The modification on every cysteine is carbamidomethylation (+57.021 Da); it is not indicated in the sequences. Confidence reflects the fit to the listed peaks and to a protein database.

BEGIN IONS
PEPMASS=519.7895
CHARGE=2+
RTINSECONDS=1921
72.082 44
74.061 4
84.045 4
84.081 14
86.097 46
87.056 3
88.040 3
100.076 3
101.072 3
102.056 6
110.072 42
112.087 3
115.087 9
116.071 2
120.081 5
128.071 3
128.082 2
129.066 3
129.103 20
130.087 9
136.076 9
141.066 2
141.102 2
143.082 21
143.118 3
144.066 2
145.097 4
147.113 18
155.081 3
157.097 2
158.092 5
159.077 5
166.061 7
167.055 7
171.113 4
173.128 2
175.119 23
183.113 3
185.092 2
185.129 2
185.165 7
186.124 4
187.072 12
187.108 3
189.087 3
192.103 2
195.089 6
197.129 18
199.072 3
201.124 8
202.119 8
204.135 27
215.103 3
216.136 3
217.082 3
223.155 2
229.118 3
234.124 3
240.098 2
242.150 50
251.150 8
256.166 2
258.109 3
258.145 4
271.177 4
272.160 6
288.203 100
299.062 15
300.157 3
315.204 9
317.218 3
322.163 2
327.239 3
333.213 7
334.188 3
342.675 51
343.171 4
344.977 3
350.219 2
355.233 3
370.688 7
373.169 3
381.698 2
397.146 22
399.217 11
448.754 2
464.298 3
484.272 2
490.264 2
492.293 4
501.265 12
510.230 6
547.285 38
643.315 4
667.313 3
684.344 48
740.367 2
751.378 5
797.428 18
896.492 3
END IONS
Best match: AAVIHGSDLR
Conf.: very high
Other contenders: none found
Elemental formula: C44H75N15O14
Error: +2.6 ppm
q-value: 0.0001
Protein match: Sodium/potassium-transporting ATPase subunit alpha (eat-6, Q27461)
Residues: 635-644
Organism: Caenorhabditis elegans
Residues the ladder does not order: S7-D8
Fragment ions:
ion	m/z
y2+	288.20
y6++	342.68
b3+	242.15
y6+	684.34
imm(L/I)	86.10
imm(V)	72.08
imm(H)	110.07
y5+	547.29
y1+	175.12
int(HGSD)	397.15
b2+	143.08
y7+	797.43
y7++	399.22
a2+	115.09
int(IH)	251.15
int(DL-CO)	201.12
int(HG)	195.09
y1-NH3+	158.09
b8+	751.38
y2-NH3+	271.18
b5+	492.29
int(AV)	171.11
int(AV-CO)	143.12
y6-NH3+	667.31
y8+	896.49
int(DL)	229.12
imm(D)	88.04
a5+	464.30
imm(R-NH3)	112.09
a4+	327.24
int(GSDL)	373.17
b4+	355.23
int(IH-CO)	223.16
y4+	490.26
int(VIH)	350.22
y8++	448.75
y9++	484.27

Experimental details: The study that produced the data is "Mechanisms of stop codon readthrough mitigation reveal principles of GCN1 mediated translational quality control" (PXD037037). Species listed for the study: Caenorhabditis elegans and Homo sapiens. Protease: trypsin. Acquired on Q Exactive HF with HCD.